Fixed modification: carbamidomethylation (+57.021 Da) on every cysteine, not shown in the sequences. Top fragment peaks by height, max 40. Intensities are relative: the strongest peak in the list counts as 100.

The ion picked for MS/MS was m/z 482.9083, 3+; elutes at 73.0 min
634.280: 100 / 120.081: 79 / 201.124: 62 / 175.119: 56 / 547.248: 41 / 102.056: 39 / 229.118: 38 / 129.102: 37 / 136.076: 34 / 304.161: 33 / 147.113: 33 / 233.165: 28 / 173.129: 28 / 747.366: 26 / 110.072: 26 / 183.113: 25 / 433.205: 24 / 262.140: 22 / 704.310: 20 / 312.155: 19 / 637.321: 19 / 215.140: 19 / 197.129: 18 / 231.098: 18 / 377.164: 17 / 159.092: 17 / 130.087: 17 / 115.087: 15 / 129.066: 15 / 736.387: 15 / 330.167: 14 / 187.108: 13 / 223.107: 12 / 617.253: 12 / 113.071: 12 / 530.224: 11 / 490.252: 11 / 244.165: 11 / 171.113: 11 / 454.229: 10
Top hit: VTELGAELSNEER, 0.99
Modifications: none; Molecular formula: C59H99N17O25; Precursor mass error: +2.3 ppm; Share of listed intensity explained: 51%; Bond coverage: 8 of 12; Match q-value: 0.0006; Protein match: 14-3-3-like protein 2 (ftt-2, Q20655); Order not shown by the fragments: V1-T2, L4-E7
Interpreted peaks: y1 175.119, y2 304.161, y3 433.205, y4 547.248, y5 634.280, y6 747.366, b2 201.124, b3 330.167, y4-NH3 530.224, y5-NH3 617.253, b2-H2O 183.113, b3-H2O 312.155, a2 173.129, internal GA 129.066, internal LG 171.113, internal TE 231.098, immonium E 102.056
Probable co-eluting peptide: VEVFIDDK, charge 2, m/z 482.75; its peaks: y1 147.113, b2 229.118, y2 262.140, y3 377.164, y4 490.252, y5 637.321, y6 736.387

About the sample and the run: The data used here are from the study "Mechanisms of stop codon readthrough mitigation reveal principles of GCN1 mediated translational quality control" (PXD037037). Species in the dataset: Caenorhabditis elegans and Homo sapiens. Proteins were subjected to digestion with trypsin. MS instrument: Q Exactive HF | fragmentation: HCD.